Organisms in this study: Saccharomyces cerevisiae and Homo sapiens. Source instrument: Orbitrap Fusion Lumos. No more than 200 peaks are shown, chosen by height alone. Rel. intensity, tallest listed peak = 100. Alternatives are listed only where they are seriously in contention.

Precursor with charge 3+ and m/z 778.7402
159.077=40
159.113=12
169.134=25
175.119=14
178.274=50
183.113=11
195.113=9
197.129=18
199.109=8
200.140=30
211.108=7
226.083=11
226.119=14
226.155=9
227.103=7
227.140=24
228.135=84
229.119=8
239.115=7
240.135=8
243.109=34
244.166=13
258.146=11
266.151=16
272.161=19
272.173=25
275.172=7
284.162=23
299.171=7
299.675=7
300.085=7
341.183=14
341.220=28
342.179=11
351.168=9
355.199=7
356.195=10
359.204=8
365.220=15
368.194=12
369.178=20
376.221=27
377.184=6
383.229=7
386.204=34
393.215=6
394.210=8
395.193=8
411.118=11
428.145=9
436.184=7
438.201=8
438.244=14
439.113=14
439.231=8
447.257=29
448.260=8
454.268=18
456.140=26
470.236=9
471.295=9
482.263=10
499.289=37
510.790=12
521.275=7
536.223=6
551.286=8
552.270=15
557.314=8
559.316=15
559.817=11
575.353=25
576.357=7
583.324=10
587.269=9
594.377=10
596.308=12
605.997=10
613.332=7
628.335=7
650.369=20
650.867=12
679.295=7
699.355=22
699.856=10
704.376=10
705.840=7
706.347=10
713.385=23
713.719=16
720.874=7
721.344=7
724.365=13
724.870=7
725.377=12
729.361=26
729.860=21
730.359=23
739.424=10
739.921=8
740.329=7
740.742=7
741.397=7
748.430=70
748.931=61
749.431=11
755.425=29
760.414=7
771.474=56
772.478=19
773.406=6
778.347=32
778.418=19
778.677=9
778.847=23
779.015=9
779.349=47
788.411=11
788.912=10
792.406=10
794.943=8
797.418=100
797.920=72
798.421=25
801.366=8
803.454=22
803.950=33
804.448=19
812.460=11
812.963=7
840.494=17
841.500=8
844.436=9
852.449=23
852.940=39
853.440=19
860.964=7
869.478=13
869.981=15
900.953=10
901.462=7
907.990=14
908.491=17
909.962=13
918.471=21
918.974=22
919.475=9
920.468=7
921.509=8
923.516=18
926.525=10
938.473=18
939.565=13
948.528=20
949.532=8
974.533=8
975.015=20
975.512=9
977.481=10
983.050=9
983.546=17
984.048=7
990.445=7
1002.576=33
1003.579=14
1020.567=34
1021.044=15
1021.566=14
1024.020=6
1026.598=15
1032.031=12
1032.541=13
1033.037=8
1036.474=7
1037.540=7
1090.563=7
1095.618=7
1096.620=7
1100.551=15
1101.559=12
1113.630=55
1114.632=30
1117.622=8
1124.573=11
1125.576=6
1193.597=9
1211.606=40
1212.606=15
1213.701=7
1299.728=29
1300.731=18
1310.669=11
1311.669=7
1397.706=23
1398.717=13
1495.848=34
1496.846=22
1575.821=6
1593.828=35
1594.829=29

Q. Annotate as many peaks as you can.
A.
275.172  y2
376.221  y3
447.257  y4
575.353  y5
771.474  y7
938.473  y8
1037.540  y9
1124.573  y10
1211.606  y11
1310.669  y12
1397.706  y13
699.355  y13^2
1593.828  y15
797.418  y15^2
918.471  y17^2
975.015  y18^2
1032.031  y19^2
159.077  b2
272.161  b3
386.204  b4
499.289  b5
613.332  b6
741.397  b7
258.146  y2-17
840.494  y8-98
939.565  y9-98
1026.598  y10-98
1113.630  y11-98
557.314  y11-98^2
1299.728  y13-98
650.369  y13-98^2
1495.848  y15-98
1575.821  y15-18
748.430  y15-98^2
788.411  y15-18^2
812.460  y16-98^2
852.449  y16-18^2
852.940  y16-17^2
869.478  y17-98^2
909.962  y17-17^2
983.050  y19-98^2
368.194  b4-18
369.178  b4-17
482.263  b5-17
596.308  b6-17
724.365  b7-17
244.166  a3
471.295  a5
713.385  a7
169.134  internal PV-28
197.129  internal PV
200.140  internal KA
226.119  internal QP
228.135  internal LN
243.109  internal NQ
266.151  internal PVS-18
284.162  internal PVS
299.171  internal ALN
341.220  internal LNL
342.179  internal NLN
356.195  internal LNQ
383.229  internal PVSV
439.231  internal NQPV
470.236  internal NLNQ
448.260  y4 isotope
576.357  y5 isotope
650.867  y13-98^2 isotope
699.856  y13^2 isotope
725.377  b7-17 isotope
748.931  y15-98^2 isotope
749.431  y15-98^2 2nd isotope
772.478  y7 isotope
788.912  y15-18^2 isotope
797.920  y15^2 isotope
798.421  y15^2 2nd isotope
812.963  y16-98^2 isotope
841.500  y8-98 isotope
853.440  y16-17^2 isotope
869.981  y17-98^2 isotope
918.974  y17^2 isotope
919.475  y17^2 2nd isotope
975.512  y18^2 isotope
983.546  y19-98^2 isotope
984.048  y19-98^2 2nd isotope
1032.541  y19^2 isotope
1033.037  y19^2 2nd isotope
1114.632  y11-98 isotope
1125.576  y10 isotope
1212.606  y11 isotope
1300.731  y13-98 isotope
1311.669  y12 isotope
1398.717  y13 isotope
1496.846  y15-98 isotope
1594.829  y15 isotope

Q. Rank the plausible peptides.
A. SALNLNQPVSVSSVS[Phospho]PVKATQK (secure, 99%)

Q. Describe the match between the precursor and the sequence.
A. The m/z calculates to 778.7403, so the error is -0.2 ppm.

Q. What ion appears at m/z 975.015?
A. You are looking at y18^2 at m/z 975.015, which corresponds to the last 18 residues (LNQPVSVSSVSPVKATQK), charge 2+.

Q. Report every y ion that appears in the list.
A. y2, y3, y4, y5, y7, y8, y9, y10, y11, y12, y13, y15, y17, y18 and y19.